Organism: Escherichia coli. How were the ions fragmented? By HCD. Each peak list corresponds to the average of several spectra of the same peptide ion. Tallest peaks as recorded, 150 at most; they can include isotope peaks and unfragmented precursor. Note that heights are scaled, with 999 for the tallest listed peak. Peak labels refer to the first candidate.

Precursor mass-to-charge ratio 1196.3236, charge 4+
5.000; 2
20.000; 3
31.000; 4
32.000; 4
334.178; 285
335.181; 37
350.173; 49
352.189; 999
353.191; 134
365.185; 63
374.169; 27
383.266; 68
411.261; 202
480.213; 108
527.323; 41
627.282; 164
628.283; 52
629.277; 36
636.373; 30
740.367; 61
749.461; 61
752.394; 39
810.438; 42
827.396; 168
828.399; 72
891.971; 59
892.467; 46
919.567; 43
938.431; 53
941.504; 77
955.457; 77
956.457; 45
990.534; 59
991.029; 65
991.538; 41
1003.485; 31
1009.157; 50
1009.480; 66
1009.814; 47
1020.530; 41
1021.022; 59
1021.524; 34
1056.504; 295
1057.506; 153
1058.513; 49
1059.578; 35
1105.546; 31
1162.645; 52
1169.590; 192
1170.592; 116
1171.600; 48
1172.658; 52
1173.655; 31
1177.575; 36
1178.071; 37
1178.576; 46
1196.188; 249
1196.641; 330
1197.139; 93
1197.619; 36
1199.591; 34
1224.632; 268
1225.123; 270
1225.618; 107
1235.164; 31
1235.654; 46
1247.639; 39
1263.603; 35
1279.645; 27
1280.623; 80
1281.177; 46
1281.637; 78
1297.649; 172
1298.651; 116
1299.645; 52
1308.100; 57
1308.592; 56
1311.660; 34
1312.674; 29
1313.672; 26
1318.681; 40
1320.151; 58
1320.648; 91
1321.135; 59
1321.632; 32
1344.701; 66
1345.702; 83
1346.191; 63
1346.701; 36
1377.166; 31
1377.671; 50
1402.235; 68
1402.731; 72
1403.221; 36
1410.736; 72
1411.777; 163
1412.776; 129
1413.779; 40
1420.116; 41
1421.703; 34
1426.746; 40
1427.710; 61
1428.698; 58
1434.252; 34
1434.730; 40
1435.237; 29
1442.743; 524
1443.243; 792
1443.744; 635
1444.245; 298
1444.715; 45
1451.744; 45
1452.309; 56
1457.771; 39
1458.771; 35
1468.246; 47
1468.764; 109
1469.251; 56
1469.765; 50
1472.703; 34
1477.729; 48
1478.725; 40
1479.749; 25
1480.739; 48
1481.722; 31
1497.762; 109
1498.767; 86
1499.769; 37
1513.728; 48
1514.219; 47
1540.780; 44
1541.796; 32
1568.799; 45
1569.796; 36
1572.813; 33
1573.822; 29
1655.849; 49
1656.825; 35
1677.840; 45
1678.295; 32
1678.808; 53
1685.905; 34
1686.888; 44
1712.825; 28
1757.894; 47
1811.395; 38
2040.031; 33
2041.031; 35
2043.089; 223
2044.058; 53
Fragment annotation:
y3 365.185
y4 480.213
y5 627.282
y6 740.367
y7 827.396
y8 955.457
y9 1056.504
y10 1169.590
y11 1297.649
y12 1410.736
y13 1497.762
y14 1568.799
y15 1655.849
y25++ 1308.100
b4 411.261
b6 636.373
b7 749.461
b9 919.567
b12 1162.645
b14 1426.746
b22++ 1177.575
b24++ 1263.603
b25++ 1320.151
b26++ 1377.166
b29++ 1513.728
y8-NH3 938.431
y11-H2O 1279.645
y11-NH3 1280.623
y13-H2O 1479.749
y13-NH3 1480.739
b15-NH3 1572.813
b33-NH3++ 1678.295
a4 383.266
y5 M+1 628.283
y5 M+2 629.277
y7 M+1 828.399
y8 M+1 956.457
y9 M+1 1057.506
y9 M+2 1058.513
y10 M+1 1170.592
y10 M+2 1171.600
b22++ M+1 1178.071
b22++ M+2 1178.576
y11-NH3 M+1 1281.637
y11 M+1 1298.651
y11 M+2 1299.645
y25++ M+1 1308.592
b25++ M+1 1320.648
b25++ M+2 1321.135
b25++ M+3 1321.632
b26++ M+1 1377.671
y13-NH3 M+1 1481.722
y13 M+1 1498.767
y13 M+2 1499.769
b29++ M+1 1514.219
y14 M+1 1569.796
b15-NH3 M+1 1573.822
y15 M+1 1656.825
b33-NH3++ M+1 1678.808
Sequence: SPLLPQLGLGADYTYSN[+0.9840]GYRDAN[+0.9840]GINSN[+0.9840]ATSASLQLTQSIFDMSK
Match confidence: 0.55
Close rivals: SPLLPQLGLGADYTYSN[+0.9840]GYRDAN[+0.9840]GIN[+0.9840]SNATSASLQLTQSIFDMSK, 0.35